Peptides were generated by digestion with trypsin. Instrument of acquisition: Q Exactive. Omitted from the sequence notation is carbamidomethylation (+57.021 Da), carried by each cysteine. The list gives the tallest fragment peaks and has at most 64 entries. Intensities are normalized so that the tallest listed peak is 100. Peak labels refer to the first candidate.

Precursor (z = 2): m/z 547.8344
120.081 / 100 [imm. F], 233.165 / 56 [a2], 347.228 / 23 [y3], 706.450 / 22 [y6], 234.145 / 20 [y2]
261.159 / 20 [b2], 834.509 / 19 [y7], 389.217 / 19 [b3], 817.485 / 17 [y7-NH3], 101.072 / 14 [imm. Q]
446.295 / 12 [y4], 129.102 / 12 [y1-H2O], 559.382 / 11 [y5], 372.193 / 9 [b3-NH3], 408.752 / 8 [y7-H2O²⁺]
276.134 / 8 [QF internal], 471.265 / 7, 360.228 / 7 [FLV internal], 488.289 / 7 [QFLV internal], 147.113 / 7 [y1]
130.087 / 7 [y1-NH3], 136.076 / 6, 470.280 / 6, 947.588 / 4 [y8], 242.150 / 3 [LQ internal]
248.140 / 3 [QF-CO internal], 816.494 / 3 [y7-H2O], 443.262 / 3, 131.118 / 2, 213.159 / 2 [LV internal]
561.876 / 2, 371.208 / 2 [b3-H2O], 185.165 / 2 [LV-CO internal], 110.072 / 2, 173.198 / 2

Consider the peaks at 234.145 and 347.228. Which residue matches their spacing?
The peaks are 113.083 apart, matching leucine or isoleucine (L/I) with residue mass 113.084.

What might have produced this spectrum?
  FLQFLVLSK [high, 99%]

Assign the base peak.
The annotation at m/z 120.081 is imm. F, which stands for the immonium ion of phenylalanine.

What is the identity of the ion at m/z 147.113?
mz=147.113; ion=y1; description=the last residue (K), charge 1+

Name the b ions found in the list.
b2 and b3.

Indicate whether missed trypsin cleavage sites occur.
It has none.